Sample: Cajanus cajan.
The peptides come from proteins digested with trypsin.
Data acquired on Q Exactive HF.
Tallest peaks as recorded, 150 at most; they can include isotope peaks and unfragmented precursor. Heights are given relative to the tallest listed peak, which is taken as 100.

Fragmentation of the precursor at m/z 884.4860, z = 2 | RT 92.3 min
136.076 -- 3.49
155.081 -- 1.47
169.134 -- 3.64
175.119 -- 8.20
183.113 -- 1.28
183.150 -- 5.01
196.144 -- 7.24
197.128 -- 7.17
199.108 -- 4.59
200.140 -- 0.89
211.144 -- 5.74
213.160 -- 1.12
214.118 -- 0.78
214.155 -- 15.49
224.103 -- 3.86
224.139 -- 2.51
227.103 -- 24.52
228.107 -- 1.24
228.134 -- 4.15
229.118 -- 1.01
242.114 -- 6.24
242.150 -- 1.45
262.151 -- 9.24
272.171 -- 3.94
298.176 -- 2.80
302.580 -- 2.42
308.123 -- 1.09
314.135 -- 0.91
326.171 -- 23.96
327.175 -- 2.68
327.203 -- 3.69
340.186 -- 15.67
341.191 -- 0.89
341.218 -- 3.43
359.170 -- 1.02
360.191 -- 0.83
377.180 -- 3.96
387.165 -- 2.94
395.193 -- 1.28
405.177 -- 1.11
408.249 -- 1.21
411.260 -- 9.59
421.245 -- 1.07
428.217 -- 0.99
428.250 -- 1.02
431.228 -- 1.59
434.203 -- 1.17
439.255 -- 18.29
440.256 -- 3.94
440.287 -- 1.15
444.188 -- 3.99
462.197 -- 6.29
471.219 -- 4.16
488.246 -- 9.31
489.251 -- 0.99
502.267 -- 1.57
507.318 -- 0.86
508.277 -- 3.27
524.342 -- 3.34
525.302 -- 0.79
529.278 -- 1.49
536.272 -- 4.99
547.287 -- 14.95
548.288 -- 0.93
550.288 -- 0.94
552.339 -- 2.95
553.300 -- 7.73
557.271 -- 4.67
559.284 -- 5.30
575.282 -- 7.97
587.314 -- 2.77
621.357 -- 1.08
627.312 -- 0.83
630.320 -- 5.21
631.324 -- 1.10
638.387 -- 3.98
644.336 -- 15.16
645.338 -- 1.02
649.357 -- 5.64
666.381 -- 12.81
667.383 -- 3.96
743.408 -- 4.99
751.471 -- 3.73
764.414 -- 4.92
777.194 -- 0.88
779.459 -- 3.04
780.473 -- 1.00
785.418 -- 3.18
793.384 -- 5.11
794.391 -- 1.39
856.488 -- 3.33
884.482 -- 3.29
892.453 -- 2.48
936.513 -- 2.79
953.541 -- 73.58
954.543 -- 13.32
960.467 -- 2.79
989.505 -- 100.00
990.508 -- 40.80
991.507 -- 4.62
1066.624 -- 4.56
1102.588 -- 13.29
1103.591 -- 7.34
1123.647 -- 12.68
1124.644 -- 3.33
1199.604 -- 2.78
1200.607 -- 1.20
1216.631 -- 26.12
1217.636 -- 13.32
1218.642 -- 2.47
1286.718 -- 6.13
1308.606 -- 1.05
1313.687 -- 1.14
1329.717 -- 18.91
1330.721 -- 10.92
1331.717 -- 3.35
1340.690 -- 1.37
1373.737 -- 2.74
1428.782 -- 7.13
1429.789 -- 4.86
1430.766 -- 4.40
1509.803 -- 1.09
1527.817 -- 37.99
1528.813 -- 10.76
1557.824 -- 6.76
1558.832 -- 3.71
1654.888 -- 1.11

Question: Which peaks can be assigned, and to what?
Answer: 175.119 -> y1 +R; 262.151 -> y2 +S; 488.246 -> y4 +PE; 559.284 -> y5 +A; 630.320 -> y6 +A; 793.384 -> y7 +Y; 892.453 -> y8 +V; 989.505 -> y9 +P; 1102.588 -> y10 +L; 1216.631 -> y11 +N; 1329.717 -> y12 +L; 1428.782 -> y13 +V; 1557.824 -> y14 +E; 1654.888 -> y15 +P; 211.144 -> b2 +IP; 340.186 -> b3 +E; 439.255 -> b4 +V; 552.339 -> b5 +L; 666.381 -> b6 +N; 779.459 -> b7 +L; 471.219 -> y4-NH3; 1199.604 -> y11-NH3; 421.245 -> b4-H2O; 649.357 -> b6-NH3; 183.150 -> a2; 411.260 -> a4; 524.342 -> a5; 638.387 -> a6; 751.471 -> a7; 884.482 -> prec(2+); 169.134 -> internal PV-CO; 197.128 -> internal PV; 199.108 -> internal PE-CO; 200.140 -> internal LN-CO; 213.160 -> internal VL; 227.103 -> internal PE; 228.134 -> internal LN; 229.118 -> internal EV; 314.135 -> internal PES; 326.171 -> internal PEV; 327.203 -> internal VLN; 341.218 -> internal LNL; 360.191 -> internal PVY; 431.228 -> internal PVYA; 440.287 -> internal VLNL; 502.267 -> internal PVYAA; 553.300 -> internal PEVLN; 136.076 -> Imm-Y; 228.107 -> internal PE 13C; 327.175 -> internal PEV 13C; 341.191 -> b3 13C; 440.256 -> b4 13C; 489.251 -> y4 13C; 631.324 -> y6 13C; 667.383 -> b6 13C; 794.391 -> y7 13C; 990.508 -> y9 13C; 991.507 -> y9 13C2; 1103.591 -> y10 13C; 1200.607 -> y11-NH3 13C; 1217.636 -> y11 13C; 1218.642 -> y11 13C2; 1330.721 -> y12 13C; 1331.717 -> y12 13C2; 1429.789 -> y13 13C; 1558.832 -> y14 13C

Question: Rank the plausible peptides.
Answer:
1) IPEVLNLPVYAAPESR (confidence 0.99)

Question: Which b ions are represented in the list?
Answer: b2, b3, b4, b5, b6 and b7.

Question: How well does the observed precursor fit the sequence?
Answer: The m/z calculates to 884.4856, so the error is +0.4 ppm.

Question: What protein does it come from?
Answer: Electron transfer flavoprotein-ubiquinone oxidoreductase (KK1_013838, A0A151SUH5), residues 441 to 456.